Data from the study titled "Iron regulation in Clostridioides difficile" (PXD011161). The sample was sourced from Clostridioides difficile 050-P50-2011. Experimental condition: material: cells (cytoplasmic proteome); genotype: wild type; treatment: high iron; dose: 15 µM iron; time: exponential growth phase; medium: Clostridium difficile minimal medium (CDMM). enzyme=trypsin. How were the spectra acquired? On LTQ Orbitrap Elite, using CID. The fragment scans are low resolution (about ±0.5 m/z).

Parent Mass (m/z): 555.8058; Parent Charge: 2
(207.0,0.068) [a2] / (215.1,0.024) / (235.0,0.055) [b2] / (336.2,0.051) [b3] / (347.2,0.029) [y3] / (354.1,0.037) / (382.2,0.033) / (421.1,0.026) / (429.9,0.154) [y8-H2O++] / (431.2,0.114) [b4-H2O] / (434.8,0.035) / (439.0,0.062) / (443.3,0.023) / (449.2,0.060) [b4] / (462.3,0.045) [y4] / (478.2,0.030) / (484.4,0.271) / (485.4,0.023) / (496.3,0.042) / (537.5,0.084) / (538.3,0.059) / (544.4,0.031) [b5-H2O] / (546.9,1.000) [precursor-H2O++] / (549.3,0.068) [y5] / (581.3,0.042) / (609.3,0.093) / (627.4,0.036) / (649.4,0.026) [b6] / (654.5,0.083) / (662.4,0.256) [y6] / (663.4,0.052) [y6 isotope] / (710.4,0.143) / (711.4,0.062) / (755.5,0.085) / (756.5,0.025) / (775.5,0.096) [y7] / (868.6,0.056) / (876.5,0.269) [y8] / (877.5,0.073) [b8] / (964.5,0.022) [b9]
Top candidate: SFTIISDLSK, 99%
Formula: C50H83N11O17; Calculated mass: 1109.5968 Da; Precursor error: +0.2 ppm; Share of listed intensity explained: 64%